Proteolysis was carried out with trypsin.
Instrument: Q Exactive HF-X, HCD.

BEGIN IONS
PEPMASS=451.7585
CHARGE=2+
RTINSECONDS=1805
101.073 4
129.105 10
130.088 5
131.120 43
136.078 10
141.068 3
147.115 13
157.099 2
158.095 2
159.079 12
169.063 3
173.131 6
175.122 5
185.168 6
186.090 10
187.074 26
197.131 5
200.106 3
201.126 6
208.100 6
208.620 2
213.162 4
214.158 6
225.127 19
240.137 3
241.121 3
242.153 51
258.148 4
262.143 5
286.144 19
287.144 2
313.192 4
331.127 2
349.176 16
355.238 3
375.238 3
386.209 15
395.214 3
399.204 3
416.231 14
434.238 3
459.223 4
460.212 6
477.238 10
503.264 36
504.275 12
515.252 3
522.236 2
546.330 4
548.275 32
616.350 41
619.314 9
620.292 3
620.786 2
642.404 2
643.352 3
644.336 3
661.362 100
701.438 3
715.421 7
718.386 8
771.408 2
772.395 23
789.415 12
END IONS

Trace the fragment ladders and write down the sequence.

Neutral mass 901.502 Da (precursor m/z 451.7585, 2+).

y series, C-terminal residue first, counted from water plus a proton (19.018):
y1 147.115: +128.097 = K
y2 262.143: +115.028 = D
y3 349.176: +87.033 = S
y4 477.238: +128.062 = Q
y5 548.275: +71.037 = A
y6 661.362: +113.087 = L/I
y7 789.415: +128.053 = Q
Last y ion to whole peptide (MH+): 113.09 = L/I

The b-ion series, read from the N-terminus, with a start of 1.007 (one proton):
b2 242.153: +241.146 = a gap that could be L/I + Q
b3 355.238: +113.085 = L/I

The matching peptide is LQLAQSDK; 901.487 Da is its calculated mass. Telling L from I takes more than these masses.

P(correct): 99%
Matched peaks: y1 147.12 | y2 262.14 | y3 349.18 | y4 477.24 | y5 548.28 | y6 661.36 | y7 789.42 | y7 2+ 395.21 | b2 242.15 | b3 355.24 | y1-H2O 129.11 | y1-NH3 130.09 | y4-H2O 459.22 | y4-NH3 460.21 | y6-H2O 643.35 | y6-NH3 644.34 | y7-H2O 771.41 | y7-NH3 772.40 | y7-H2O 2+ 386.21 | b2-NH3 225.13 | a2 214.16 | internal-AQ 200.11 | internal-QLA 313.19 | internal-QSD 331.13 | imm. Q 101.07